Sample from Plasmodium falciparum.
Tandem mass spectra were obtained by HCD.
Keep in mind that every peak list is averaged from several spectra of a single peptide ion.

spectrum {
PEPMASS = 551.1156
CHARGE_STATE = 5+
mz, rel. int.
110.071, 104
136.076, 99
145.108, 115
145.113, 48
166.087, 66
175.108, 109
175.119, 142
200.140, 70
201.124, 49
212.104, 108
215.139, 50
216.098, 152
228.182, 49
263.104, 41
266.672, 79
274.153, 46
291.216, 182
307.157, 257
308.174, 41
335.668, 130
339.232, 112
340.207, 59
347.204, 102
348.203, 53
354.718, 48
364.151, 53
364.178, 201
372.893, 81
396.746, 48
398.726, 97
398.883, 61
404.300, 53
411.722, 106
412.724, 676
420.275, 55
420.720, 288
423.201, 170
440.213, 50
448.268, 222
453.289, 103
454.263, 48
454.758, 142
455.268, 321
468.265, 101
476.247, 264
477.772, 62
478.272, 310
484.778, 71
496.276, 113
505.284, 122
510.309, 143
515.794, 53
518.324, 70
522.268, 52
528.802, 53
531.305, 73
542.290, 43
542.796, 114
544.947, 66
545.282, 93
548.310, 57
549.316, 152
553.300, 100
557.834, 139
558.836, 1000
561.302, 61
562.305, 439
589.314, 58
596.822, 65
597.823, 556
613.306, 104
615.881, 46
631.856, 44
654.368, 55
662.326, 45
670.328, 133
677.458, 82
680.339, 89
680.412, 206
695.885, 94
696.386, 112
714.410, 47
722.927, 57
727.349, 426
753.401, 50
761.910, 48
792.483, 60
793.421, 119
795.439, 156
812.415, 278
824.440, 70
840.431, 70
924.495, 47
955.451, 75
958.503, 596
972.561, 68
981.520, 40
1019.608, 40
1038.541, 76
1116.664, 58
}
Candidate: (+144.10)-K(+144.10)DFTQTNALTNLPNLDNK(+144.10)K(+144.10), 99%
PTMs: an iTRAQ 4-plex tag on the N-terminus, an iTRAQ 4-plex tag on K1, an iTRAQ 4-plex tag on K18 and an iTRAQ 4-plex tag on K19 | Bonds covered: 14 of 18 | Protein's organism: Plasmodium falciparum | Order not fixed by the main ion series: K1-D2, T4-Q5, T10-N11, N17-K18
Matched peaks: intact tag = 145.108, b2++ = 266.672, y1 = 291.216, y3++ = 339.232, b3++ = 340.207, int. DFT = 364.151, y7+++ = 372.893, y4++ = 396.746, int. PNLD = 440.213, y5++ = 453.289, b5++ = 454.758, b6-H2O++ = 496.276, b6++ = 505.284, y6++ = 510.309, b7-H2O++ = 553.300, y7++ = 558.836, b7++ = 562.305, b8-NH3++ = 589.314, b8++ = 597.823, b9++ = 654.368, y3 = 677.458, b10-H2O++ = 695.885, b10-H2O++ isotope = 696.386, y10-NH3++ = 714.410, y10++ = 722.927, b11-NH3++ = 753.401, b11++ = 761.910, y4 = 792.483, y6 = 1019.608, y7 = 1116.664